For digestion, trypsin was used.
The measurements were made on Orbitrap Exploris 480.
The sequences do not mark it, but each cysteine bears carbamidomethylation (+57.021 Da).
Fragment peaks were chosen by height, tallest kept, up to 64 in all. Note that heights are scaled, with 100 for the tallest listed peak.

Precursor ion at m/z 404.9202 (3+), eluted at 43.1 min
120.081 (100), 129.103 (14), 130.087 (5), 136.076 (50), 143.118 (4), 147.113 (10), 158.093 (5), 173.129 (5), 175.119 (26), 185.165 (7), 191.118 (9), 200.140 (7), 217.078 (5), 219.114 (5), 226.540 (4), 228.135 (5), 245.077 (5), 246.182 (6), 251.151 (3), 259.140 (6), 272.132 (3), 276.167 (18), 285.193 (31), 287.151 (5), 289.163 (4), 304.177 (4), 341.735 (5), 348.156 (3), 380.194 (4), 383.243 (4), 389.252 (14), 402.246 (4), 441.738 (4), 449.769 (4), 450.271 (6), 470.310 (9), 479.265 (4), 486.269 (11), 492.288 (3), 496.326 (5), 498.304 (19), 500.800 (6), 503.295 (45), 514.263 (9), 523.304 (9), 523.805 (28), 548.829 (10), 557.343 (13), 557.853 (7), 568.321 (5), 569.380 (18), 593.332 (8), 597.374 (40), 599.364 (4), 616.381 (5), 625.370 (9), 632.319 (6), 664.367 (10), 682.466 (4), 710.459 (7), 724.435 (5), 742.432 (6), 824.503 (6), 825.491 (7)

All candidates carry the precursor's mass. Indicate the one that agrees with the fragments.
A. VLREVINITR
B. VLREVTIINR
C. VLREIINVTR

VLREVINITR, listed as A. b and y ions that find a matching peak: 11 for A, 8 for B and 5 for C.

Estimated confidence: 99%
Peaks accounted for: y1-NH3 158.093; y1 175.119; a2 185.165; y2-NH3 259.140; y2 276.167; y3 389.252; a4 470.310; y4-NH3 486.269; y8-NH3²⁺ 492.288; b4 498.304; y8²⁺ 500.800; y4 503.295; y9-NH3²⁺ 548.829; y9²⁺ 557.343; a5 569.380; b5 597.374; y5 616.381; a6 682.466; b6 710.459; b7 824.503